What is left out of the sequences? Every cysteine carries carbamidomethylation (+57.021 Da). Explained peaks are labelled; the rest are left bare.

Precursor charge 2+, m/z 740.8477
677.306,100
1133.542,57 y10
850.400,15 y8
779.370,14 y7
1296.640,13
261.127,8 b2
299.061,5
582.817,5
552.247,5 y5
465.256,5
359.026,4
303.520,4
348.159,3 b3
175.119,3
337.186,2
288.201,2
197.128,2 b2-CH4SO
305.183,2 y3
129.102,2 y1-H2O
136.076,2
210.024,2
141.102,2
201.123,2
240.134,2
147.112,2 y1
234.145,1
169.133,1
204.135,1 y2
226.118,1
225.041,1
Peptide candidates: {"M(ox)LSPWAVQSCTGK": "very strong, 99%"}
Chemical formula: C63H101N17O20S2
Calculated monoisotopic mass: 1479.6850 Da
Explained intensity: 42%
Bonds covered: 8 of 12
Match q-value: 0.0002
From protein: Pherophorin domain-containing protein (CHLRE_17g710300v5, A0A2K3CPL3)
Order not shown by the fragments: M1-L2, P4-W5, V7-Q8, S9-C10

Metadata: Biological source: Chlamydomonas reinhardtii. The sample: material: cells, membrane-enriched pellet; treatment: UV-B; time: 16 h; medium: High Salt Medium. Digest: trypsin. What were the spectra measured on? Q Exactive HF.